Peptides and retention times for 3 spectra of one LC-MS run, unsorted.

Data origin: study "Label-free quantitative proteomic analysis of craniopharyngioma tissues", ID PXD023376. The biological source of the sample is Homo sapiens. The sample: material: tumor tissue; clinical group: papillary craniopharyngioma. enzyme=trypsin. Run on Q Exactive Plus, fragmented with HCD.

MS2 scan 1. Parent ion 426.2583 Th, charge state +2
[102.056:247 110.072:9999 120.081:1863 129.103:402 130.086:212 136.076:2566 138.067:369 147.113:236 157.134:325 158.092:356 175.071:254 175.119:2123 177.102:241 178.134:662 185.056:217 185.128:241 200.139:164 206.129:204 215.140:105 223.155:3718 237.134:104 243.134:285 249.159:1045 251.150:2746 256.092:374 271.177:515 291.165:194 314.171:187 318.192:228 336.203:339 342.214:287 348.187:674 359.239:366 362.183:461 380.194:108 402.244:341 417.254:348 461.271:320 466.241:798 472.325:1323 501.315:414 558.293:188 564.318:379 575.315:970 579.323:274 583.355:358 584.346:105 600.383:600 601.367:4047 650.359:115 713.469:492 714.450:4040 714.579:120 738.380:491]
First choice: HLELLAR, confident
Annotation: H immonium = 110.072, y5 = 601.367, y6 = 714.450, a2 = 223.155, b2 = 251.150, y1 = 175.119, y4 = 472.325, b3-H2O = 362.183, y3 = 359.239, y5-H2O = 583.355, y1-NH3 = 158.092, p-H2O²⁺ = 417.254, internal LA-CO = 157.134, y3-NH3 = 342.214, internal LE = 243.134, E immonium = 102.056, internal LA = 185.128, b3 = 380.194, y5-NH3 = 584.346, internal LE-CO = 215.140
Elution time: 39.4 minutes

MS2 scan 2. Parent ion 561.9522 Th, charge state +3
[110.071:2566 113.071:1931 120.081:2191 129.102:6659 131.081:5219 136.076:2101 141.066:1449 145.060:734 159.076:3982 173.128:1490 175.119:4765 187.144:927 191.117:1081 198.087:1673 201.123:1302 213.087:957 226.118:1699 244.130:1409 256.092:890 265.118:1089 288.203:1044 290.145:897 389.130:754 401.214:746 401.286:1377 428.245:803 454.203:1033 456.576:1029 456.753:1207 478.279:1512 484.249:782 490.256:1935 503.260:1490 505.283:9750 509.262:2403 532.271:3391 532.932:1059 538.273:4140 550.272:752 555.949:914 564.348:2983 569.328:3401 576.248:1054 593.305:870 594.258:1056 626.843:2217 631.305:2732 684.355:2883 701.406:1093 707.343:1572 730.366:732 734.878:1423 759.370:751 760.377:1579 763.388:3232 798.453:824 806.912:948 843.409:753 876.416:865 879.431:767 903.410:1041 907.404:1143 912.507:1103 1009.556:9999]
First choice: ASGTN[Deamidated]DKPGGPHYILR, confident
Annotation: y9 = 1009.556, y9²⁺ = 505.283, a2 = 131.081, y1 = 175.119, y15³⁺ = 538.273, b2 = 159.076, y10²⁺ = 569.328, y14²⁺ = 763.388, y4 = 564.348, y12²⁺ = 684.355, H immonium = 110.071, y14³⁺ = 509.262, y11²⁺ = 626.843, Y immonium = 136.076, y13³⁺ = 490.256, b3-H2O = 198.087, b2-H2O = 141.066, y13²⁺ = 734.878, internal DK = 244.130, y3 = 401.286, y8²⁺ = 456.753, y8 = 912.507, y5 = 701.406, y2 = 288.203, y15²⁺ = 806.912, p-H2O³⁺ = 555.949, y6 = 798.453, y7²⁺ = 428.245, internal GTN[Deamidated]D = 389.130, internal SG = 145.060
Elution time: 30.0 minutes

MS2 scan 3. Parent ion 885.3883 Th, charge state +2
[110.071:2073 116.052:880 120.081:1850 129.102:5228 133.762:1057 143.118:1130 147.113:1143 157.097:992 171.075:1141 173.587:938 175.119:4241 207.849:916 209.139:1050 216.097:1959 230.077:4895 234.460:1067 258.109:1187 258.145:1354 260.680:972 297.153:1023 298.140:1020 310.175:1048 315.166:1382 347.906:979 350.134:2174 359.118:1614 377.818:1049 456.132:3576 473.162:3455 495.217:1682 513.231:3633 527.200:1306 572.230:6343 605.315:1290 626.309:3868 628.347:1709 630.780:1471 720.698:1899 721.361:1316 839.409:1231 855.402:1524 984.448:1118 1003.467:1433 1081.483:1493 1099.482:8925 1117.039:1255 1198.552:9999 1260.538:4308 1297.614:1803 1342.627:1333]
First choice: DNENVVN[Deamidated]EYSSELEK, confident
Annotation: y10 = 1198.552, y9 = 1099.482, b5 = 572.230, y1-H2O = 129.102, b2 = 230.077, b4-NH3 = 456.132, b4 = 473.162, y11 = 1297.614, b3 = 359.118, y7 = 855.402, y9-H2O = 1081.483, y2-H2O = 258.145, y5 = 605.315, y1 = 147.113, y8 = 984.448
Elution time: 75.2 minutes